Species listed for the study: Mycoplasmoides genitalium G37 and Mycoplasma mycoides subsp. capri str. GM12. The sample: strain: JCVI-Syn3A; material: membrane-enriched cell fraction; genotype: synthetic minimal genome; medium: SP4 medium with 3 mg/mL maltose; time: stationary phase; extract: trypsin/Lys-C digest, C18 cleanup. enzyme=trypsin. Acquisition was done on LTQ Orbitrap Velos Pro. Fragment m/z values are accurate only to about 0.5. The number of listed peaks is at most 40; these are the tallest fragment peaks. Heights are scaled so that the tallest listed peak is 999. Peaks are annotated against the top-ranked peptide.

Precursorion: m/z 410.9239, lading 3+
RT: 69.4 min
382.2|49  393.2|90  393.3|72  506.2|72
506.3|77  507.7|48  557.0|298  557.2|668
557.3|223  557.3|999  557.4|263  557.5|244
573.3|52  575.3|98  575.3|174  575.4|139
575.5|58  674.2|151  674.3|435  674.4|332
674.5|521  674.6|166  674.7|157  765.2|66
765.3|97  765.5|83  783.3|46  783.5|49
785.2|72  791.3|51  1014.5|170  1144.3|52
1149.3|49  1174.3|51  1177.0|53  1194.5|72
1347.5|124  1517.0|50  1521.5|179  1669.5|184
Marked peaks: [(557.3, "y5"), (575.3, "b5"), (674.5, "b6 +V")]
Peptide matches:
* KGIYLVPITAR (confidence 60%)
Neutral mass: 1229.750 Da